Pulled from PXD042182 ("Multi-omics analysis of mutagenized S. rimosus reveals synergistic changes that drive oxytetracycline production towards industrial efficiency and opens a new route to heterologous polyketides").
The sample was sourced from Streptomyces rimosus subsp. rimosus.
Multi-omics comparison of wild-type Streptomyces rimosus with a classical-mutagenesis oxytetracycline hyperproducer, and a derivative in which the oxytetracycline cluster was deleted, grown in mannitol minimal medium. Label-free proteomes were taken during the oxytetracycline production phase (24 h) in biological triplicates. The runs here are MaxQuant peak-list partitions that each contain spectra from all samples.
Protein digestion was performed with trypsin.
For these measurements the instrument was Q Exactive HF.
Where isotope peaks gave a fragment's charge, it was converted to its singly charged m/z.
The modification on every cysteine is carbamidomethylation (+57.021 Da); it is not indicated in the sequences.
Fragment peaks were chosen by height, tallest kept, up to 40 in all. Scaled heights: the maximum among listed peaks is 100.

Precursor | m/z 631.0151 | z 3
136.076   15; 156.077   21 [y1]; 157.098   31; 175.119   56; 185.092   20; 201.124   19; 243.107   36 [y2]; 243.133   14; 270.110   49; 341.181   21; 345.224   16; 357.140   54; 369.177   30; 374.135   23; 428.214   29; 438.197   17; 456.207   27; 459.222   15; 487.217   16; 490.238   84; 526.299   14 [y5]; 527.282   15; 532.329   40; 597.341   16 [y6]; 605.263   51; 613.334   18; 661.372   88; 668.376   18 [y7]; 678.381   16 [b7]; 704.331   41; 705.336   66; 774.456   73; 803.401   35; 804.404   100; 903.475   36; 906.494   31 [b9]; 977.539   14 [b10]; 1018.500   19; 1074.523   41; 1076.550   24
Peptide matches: {"LPLPDAALDAVFAAGLLSH": "90%"}
Modified residues: none | Calculated mass: 1890.0251 Da | Intensity explained: 12% | Source protein: Demethylrebeccamycin-D-glucose O-methyltransferase (rebM2, A0ABY3YUJ3) | Measured neutral mass: 1890.023 Da | Order not fixed by the main ion series: L1-A7, L8-D9, V11-F12, G15-L17